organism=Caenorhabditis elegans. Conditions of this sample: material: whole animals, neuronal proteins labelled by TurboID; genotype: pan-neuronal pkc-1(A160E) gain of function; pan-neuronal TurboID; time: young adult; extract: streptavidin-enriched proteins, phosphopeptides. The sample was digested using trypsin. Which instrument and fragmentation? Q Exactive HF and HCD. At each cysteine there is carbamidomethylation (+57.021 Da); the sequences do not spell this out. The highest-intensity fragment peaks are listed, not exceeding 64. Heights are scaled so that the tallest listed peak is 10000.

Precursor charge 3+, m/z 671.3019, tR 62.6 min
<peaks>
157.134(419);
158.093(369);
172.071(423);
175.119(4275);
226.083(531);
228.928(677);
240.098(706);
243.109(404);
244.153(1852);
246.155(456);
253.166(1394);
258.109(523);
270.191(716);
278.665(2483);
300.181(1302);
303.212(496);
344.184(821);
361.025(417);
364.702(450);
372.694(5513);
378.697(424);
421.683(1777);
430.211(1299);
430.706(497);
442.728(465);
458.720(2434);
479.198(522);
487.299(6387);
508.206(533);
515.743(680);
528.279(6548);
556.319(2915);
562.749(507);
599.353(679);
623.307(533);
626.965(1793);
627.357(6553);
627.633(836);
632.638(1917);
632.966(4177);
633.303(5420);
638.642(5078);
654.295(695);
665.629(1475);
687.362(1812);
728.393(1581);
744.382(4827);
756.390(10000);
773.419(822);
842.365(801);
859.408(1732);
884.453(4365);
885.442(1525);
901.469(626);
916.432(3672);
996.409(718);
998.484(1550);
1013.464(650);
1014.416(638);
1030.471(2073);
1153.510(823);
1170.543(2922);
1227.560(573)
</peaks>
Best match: LREEVEQNGDGMS[Phospho]PSKR [firm]
Chemical formula: C77H131N26O33PS | Theoretical neutral mass: 2010.8830 Da | Precursor mass error: +0.4 ppm | Explained intensity: 80% | Bonds covered: 13 of 16 | Source protein: WD_REPEATS_REGION domain-containing protein (CELE_K05C4.5, Q9XUU8) | Residues: 626-642 | Residues the ladder does not order: L1-R2, P14-S15
Fragment annotation: [(175.119, "y1"), (303.212, "y2"), (487.299, "y4"), (244.153, "y4^2"), (654.295, "y5"), (842.365, "y7"), (421.683, "y7^2"), (479.198, "y8^2"), (1014.416, "y9"), (270.191, "b2"), (528.279, "b4"), (627.357, "b5"), (756.390, "b6"), (378.697, "b6^2"), (884.453, "b7"), (442.728, "b7^2"), (998.484, "b8"), (1170.543, "b10"), (1227.560, "b11"), (158.093, "y1-17"), (556.319, "y5-98"), (278.665, "y5-98^2"), (687.362, "y6-98"), (344.184, "y6-98^2"), (744.382, "y7-98"), (372.694, "y7-98^2"), (859.408, "y8-98"), (430.211, "y8-98^2"), (916.432, "y9-98"), (996.409, "y9-18"), (458.720, "y9-98^2"), (1030.471, "y10-98"), (515.743, "y10-98^2"), (253.166, "b2-17"), (1153.510, "b10-17"), (599.353, "a5"), (728.393, "a6"), (638.642, "precursor-98^3"), (665.629, "precursor-17^3"), (172.071, "NG internal"), (240.098, "EQ-18 internal"), (243.109, "QN internal"), (258.109, "EQ internal")]